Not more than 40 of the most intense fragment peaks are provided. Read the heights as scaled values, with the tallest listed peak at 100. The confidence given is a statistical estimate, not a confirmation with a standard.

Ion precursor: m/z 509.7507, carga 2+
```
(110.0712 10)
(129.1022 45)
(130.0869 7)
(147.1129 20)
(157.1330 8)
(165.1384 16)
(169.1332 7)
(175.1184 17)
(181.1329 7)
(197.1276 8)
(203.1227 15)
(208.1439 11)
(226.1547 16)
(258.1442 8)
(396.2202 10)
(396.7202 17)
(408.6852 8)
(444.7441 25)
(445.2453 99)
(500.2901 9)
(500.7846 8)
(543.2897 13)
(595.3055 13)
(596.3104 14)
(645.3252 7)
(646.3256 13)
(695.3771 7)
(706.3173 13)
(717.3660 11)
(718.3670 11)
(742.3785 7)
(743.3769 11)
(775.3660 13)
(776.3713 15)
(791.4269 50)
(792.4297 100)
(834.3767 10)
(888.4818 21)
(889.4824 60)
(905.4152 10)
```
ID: LAQC(+57.02)EELR
Confidence: good, 90%
Molecular formula: C41H71N13O15S; Mass error: -4.4 ppm; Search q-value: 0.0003; Source protein: Eukaryotic translation initiation factor 5B (EIF5B, F1N6Y7); Residues: 849-856; Measured neutral mass: 1017.487 Da; Stretches of unproven order: C4-L7
Identified fragments:
- 175.1184: y(1)
- 706.3173: y(5)
- 905.4152: y(7)
- 834.3767: y(6)
- 157.1330: a(2)
- 408.6852: y(6)-H2O²⁺

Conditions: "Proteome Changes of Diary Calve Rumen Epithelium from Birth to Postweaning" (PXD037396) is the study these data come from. Organism(s): Bos taurus. Proteolysis was carried out with trypsin. Which instrument and fragmentation? Q Exactive HF and HCD.